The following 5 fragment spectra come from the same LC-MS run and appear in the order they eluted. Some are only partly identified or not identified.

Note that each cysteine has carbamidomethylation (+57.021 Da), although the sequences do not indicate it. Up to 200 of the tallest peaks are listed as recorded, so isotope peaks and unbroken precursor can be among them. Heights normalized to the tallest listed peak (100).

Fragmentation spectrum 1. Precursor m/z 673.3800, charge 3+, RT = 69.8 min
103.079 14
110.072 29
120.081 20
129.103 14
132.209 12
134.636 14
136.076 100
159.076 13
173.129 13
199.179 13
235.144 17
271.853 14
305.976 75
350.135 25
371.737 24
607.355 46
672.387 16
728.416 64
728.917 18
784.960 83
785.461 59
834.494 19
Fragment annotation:
- 371.74: y6++
- 607.36: y11++
- 728.42: y13++ +LE
- 784.96: y14++ +L
- 834.49: y15++ +V
- 350.14: b3 +GEY
- 159.08: a2
- 136.08: Imm-Y
- 728.92: y13++ 13C
- 785.46: y14++ 13C
Matches: {"GEYVLLEAALTDLRVQAR selected as M+1": "90%"}
Monoisotopic mass: 2016.1004 Da

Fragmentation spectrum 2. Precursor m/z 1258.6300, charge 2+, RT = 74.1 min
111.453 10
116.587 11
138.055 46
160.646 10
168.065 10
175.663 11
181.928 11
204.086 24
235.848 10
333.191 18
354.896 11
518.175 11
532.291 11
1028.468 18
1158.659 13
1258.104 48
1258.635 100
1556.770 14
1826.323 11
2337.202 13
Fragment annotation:
- 333.19: y2 +WK
- 532.29: y4 +QA
- 1028.47: b10
- 1556.77: b15
Matches: {"AAPGDRTMLDSLWAAGQELQAWK selected as M+1": "60%"}

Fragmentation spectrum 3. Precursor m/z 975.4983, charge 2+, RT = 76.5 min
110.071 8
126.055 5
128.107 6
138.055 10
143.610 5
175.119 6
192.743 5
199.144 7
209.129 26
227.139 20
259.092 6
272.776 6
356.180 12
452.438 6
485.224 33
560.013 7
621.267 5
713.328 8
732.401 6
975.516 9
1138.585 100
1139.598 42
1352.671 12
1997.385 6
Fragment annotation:
- 175.12: y1 +R
- 1138.59: y10
- 1352.67: y12 +DV
- 227.14: b2 +(ac)-LA
- 356.18: b3 +E
- 485.22: b4 +E
- 713.33: b6 +LD
- 209.13: b2-H2O
- 128.11: a1
- 199.14: a2
- 259.09: int EE
- 1139.60: y10 13C
Matches: {"(ac)-LAEELDVPVYLYGEAAR": "40%"}

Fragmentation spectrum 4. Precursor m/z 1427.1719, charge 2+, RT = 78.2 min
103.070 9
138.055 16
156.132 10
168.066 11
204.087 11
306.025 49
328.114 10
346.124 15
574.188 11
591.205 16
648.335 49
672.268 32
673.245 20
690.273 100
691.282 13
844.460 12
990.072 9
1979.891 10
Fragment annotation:
- 648.34: y5
- 844.46: y7 +PV
- 346.12: b3 +(ac)-SSE
- 591.21: b5 +MN
- 690.27: b6 +V
- 328.11: b3-H2O
- 574.19: b5-NH3
- 672.27: b6-H2O
- 673.25: b6-NH3
- 691.28: b6 13C
Matches: {"(ac)-SSEMNVLIPTEGGDFNEFPVPEQFK": "35%"}

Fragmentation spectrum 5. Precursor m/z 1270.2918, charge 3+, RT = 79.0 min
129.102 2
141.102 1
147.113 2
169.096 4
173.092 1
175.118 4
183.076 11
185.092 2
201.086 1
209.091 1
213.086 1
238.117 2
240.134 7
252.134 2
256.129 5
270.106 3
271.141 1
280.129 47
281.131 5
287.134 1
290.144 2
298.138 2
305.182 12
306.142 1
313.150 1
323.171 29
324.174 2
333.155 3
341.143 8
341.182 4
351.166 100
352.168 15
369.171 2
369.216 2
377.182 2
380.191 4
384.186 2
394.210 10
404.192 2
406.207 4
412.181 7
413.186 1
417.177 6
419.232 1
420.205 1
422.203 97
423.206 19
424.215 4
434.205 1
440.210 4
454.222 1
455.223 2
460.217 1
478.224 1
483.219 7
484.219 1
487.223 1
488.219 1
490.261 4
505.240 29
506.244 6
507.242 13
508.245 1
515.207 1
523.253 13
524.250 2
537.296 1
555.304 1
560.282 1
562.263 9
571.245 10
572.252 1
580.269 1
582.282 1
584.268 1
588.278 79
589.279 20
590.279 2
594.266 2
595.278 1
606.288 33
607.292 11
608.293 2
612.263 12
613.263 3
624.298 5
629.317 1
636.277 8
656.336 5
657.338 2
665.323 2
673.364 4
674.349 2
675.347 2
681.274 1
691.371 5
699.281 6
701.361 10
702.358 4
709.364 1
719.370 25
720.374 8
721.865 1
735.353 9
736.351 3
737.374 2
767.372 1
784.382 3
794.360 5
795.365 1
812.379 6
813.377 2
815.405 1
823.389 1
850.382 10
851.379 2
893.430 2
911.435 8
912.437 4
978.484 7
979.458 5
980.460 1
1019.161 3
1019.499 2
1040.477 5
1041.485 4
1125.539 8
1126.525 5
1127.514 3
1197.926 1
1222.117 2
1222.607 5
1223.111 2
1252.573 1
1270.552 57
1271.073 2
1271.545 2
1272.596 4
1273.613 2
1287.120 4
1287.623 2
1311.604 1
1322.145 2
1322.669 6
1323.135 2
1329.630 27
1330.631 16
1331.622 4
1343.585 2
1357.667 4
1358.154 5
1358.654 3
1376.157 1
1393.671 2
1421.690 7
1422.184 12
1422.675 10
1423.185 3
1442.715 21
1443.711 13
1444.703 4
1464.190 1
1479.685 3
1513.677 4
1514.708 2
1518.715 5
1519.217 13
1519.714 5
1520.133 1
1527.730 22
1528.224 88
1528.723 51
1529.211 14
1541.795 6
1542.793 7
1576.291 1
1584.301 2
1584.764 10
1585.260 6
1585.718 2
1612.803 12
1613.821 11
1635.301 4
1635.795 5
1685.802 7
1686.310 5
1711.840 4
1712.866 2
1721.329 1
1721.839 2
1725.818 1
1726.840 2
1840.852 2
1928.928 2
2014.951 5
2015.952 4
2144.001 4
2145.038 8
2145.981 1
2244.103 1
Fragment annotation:
- 147.11: y1 +K
- 305.18: y3 +SA
- 420.21: y4 +D
- 507.24: y5 +S
- 636.28: y6 +E
- 735.35: y7 +V
- 850.38: y8 +D
- 978.48: y9 +K
- 1125.54: y10 +F
- 1272.60: y11 +F
- 1329.63: y12 +G
- 665.32: y12++
- 1442.72: y13 +I
- 721.87: y13++
- 1541.80: y14 +V
- 1612.80: y15 +A
- 2144.00: y20
- 1222.12: y23++ +SLV
- 1322.15: y25++ +AE
- 1357.67: y26++ +A
- 1421.69: y28++ +GA
- 1527.73: y30++ +PD
- 1584.30: y31++ +L
- 1222.61: y37+++
- 201.09: b2 +(ac)-TG
- 298.14: b3 +P
- 369.17: b4 +A
- 440.21: b5 +A
- 129.10: y1-H2O
- 417.18: y8-NH3++
- 1311.60: y12-H2O
- 1518.72: y30-H2O++
- 1519.22: y30-NH3++
- 1711.84: y34-H2O++
- 183.08: b2-H2O
- 280.13: b3-H2O
- 351.17: b4-H2O
- 422.20: b5-H2O
- 523.25: b6-H2O
- 624.30: b7-H2O
- 737.37: b8-H2O
- 173.09: a2
- 341.18: a4
- 141.10: int PA-CO
- 169.10: int PA
- 185.09: int PD-CO
- 213.09: int PD
- 240.13: int PAA
- 270.11: int PDG
- 271.14: int GAAA
- 341.14: int PDGA
- 412.18: int PDGAA
- 483.22: int PDGAAA
- 281.13: b3-H2O 13C
- 352.17: b4-H2O 13C
- 413.19: int PDGAA 13C
- 423.21: b5-H2O 13C
- 484.22: int PDGAAA 13C
- 508.25: y5 13C
- 736.35: y7 13C
- 851.38: y8 13C
- 1330.63: y12 13C
- 1422.18: y28++ 13C
- 1422.68: y28++ 13C2
- 1423.19: y28++ 13C3
- 1443.71: y13 13C
- 1444.70: y13 13C2
- 1519.71: y30-NH3++ 13C
- 1542.79: y14 13C
Matches: {"(ac)-TGPAATTLPDGAAAESLVESSEVAVIGFFKDVESDSAK": "30%"}

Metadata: In terms of species, the sample is from Homo sapiens. Sample details: run type: fraction series; material: kidney cortex biopsy, pooled; fraction: gel slice 12. The peptides result from digestion with trypsin. Instrument used: Q Exactive HF.